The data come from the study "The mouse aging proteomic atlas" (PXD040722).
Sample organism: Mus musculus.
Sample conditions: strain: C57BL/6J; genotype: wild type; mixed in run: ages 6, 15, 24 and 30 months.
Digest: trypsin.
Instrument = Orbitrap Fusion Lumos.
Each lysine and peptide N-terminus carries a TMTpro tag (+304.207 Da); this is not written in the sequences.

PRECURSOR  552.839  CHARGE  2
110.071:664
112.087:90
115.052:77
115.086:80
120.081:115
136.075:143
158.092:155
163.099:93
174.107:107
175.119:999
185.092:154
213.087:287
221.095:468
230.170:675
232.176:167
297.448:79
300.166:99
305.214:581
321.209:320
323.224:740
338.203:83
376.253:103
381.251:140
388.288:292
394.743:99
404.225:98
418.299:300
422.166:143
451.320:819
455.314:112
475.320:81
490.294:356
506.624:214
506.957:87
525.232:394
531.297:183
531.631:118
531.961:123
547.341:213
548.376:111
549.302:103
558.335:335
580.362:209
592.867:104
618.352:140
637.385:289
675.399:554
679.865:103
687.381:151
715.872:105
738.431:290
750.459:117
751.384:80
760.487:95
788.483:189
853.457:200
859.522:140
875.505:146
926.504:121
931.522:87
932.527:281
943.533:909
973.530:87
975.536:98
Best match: LEQLAAR [high, 98%]
PTMs: only the fixed ones
Monoisotopic mass: 1103.6623 Da
Matched intensity: 26%
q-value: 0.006
Neutral mass: 1103.663 Da
Order taken from the database: none
Ions assigned: 175.119 y1; 305.214 intact tag; 675.399 b3; 558.335 y5; 418.299 b1; 547.341 b2; 788.483 b4; 158.092 y1-17; 687.381 y6; 859.522 b5; 300.166 y3-17; 760.487 a4; 112.087 imm(R-17)